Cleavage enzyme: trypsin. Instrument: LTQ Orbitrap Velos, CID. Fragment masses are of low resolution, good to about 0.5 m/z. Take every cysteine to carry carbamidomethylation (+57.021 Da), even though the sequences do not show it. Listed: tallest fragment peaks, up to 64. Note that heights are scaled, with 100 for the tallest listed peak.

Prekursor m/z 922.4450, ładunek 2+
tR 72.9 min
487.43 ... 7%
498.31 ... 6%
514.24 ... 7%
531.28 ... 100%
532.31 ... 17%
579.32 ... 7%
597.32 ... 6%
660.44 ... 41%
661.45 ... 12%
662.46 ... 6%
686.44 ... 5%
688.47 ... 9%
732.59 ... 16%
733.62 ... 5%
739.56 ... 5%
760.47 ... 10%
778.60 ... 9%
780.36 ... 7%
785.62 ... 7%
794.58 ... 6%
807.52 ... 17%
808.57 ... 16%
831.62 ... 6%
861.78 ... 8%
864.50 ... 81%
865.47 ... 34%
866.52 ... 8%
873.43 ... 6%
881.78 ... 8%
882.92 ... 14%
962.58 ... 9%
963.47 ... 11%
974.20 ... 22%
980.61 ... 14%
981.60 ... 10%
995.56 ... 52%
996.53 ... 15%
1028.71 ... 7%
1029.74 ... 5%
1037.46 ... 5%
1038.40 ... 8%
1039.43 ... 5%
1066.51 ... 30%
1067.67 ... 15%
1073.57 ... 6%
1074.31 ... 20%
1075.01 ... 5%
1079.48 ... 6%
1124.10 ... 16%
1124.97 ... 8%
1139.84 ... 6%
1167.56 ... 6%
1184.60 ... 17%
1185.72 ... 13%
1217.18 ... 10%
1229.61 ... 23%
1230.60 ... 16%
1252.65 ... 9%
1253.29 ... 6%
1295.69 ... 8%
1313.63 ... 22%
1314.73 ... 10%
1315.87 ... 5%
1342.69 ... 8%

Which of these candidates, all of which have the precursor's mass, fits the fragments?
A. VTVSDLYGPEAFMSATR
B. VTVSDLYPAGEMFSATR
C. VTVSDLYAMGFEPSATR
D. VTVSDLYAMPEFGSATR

It is C, VTVSDLYAMGFEPSATR. Ion matches (b and y): 4 for A, 4 for B, 14 for C and 8 for D.

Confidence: very strong, 99%
Peak assignments: y(9)++ (498.31) | y(5)-NH3+ (514.24) | y(5)+ (531.28) | y(5)+ isotope (532.31) | b(6)-H2O+ (597.32) | y(6)+ (660.44) | y(6)+ isotope (661.45) | b(7)-H2O+ (760.47) | b(7)+ (778.60) | y(7)+ (807.52) | b(8)-H2O+ (831.62) | y(8)+ (864.50) | y(8)+ isotope (865.47) | b(9)-H2O+ (962.58) | b(9)+ (980.61) | b(9)+ isotope (981.60) | y(9)+ (995.56) | y(9)+ isotope (996.53) | b(10)+ (1037.46) | y(10)+ (1066.51) | y(10)+ isotope (1067.67) | b(11)-NH3+ (1167.56) | b(11)+ (1184.60) | b(11)+ isotope (1185.72) | y(11)+ (1229.61) | y(11)+ isotope (1230.60) | b(12)-H2O+ (1295.69) | b(12)+ (1313.63) | b(12)+ isotope (1314.73) | y(12)+ (1342.69)